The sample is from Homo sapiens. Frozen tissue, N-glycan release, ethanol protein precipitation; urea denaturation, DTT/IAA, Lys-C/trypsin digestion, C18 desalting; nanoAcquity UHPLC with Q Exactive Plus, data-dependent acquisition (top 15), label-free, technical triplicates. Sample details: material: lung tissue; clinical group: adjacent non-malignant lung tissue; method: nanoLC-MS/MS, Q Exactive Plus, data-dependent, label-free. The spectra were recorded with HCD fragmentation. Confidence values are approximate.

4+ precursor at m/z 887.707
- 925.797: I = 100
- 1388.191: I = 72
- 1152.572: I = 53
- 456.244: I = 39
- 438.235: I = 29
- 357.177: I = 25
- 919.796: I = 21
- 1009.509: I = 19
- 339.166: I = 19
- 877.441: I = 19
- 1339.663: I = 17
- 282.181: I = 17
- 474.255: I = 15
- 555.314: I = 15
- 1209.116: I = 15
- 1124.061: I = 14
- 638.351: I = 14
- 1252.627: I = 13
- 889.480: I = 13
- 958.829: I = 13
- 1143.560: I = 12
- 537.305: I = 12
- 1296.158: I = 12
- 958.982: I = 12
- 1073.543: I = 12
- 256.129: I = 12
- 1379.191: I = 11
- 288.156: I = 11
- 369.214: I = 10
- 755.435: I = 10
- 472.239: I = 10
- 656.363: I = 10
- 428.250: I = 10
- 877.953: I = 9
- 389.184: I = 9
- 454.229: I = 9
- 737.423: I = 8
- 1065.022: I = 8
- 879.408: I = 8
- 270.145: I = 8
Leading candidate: SLSSVVTVPSSSLGTQTYIC(cam)NVNHKPSNTKVDK, confident
Modified residues: carbamidomethylation on C20
Formula: C151H251N43O53S
Explained intensity: 76%
Cleavages seen: 16 of 32
Measured neutral mass: 3546.799 Da
Matched peaks:
b3-H2O	270.15
b3	288.16
b4-H2O	357.18
y12+++	456.24
int(PSSSL)	472.24
b5	474.26
b6-H2O	555.31
b7-H2O	656.36
b8-H2O	755.44
y15++	877.44
b26+++	919.80
y25+++	925.80
y26+++	958.83
y16++	958.98
y17++	1009.51
y18-NH3++	1065.02
y18++	1073.54
y19++	1124.06
y20-H2O++	1143.56
y20++	1152.57
y21++	1209.12
y22++	1252.63
y23++	1296.16
y24++	1339.66
b26++	1379.19
y25++	1388.19